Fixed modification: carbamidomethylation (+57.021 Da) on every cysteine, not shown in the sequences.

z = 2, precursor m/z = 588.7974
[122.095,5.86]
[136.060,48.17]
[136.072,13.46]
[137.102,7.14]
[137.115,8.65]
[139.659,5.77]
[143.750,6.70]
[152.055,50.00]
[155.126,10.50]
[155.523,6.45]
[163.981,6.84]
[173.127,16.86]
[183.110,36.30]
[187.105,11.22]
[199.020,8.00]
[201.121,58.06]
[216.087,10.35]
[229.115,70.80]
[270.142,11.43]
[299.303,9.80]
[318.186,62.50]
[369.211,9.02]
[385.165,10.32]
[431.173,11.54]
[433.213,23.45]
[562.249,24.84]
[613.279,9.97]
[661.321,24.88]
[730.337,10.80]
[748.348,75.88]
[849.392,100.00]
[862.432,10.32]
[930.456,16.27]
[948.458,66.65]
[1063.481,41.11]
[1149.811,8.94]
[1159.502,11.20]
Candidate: LDVTSVEDYK[Label:13C(6)15N(2)] (99%)
Modifications: a heavy SILAC label on K10
Chemical formula: C45[13C]6H81N9[15N]2O20
Monoisotopic mass: 1175.5801 Da
Mass error: +0.1 ppm
Matched intensity: 69%
Bonds covered: 9 of 9
Source protein: T-complex protein 1 subunit epsilon (CCT5, P48643)
Observed mass: 1175.580 Da
Residues whose order the peaks leave open: none
What each peak is:
136.072  Y immonium
137.115  y1-H2O
155.126  y1
187.105  internal-SV
201.121  a2
229.115  b2
318.186  y2
431.173  internal-SVED
433.213  y3
562.249  y4
661.321  y5
730.337  y6-H2O
748.348  y6
849.392  y7
930.456  y8-H2O
948.458  y8
1063.481  y9

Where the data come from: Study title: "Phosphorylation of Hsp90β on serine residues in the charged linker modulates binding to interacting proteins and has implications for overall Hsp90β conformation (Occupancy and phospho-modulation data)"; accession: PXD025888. Sampled organism(s): Homo sapiens. Measurements were performed with Orbitrap Fusion as the instrument.